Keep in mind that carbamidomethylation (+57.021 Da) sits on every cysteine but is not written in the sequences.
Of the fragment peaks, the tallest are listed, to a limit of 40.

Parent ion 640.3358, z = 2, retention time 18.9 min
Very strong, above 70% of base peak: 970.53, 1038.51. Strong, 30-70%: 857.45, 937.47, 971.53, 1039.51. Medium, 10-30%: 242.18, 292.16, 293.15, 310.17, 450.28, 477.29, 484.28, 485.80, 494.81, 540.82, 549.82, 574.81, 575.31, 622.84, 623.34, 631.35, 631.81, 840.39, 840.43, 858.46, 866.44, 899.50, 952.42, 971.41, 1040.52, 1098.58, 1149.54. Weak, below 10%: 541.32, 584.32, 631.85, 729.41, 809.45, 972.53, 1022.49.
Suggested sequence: IQTATRDLAQY
Confidence in the match: very strong, 99%
Modifications: none
Formula: C55H90N16O19
Precursor mass error: +0.2 ppm
Matched intensity: 58%
Backbone bonds with an ion: 6 of 10
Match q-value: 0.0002
Protein match: Nucleobindin-1 (NUCB1, Q02818)
Position in protein: 158-168
Taxon: Homo sapiens
Order not shown by the fragments: I1-Q2, T5-L8
Explained peaks: 1038.51: y_9, 970.53: b_9, 1039.51: y_9 13C, 937.47: y_8, 292.16: y_2-H2O, 899.50: b_8, 866.44: y_7, 242.18: b_2, 1098.58: b_10, 485.80: b_9 2+, 631.35: precursor-H2O 2+, 450.28: b_8 2+, 310.17: y_2, 549.82: b_10 2+, 1149.54: y_10-NH3, 952.42: b_9-H2O, 971.41: b_9 13C

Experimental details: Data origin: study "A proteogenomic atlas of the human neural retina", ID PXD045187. The origin of the sample is Homo sapiens. Sample details: material: neural retina; clinical group: healthy (no visual impairment). Digest: chymotrypsin. Run on timsTOF Pro 2. MS2 resolution: low (0.5 m/z tolerance).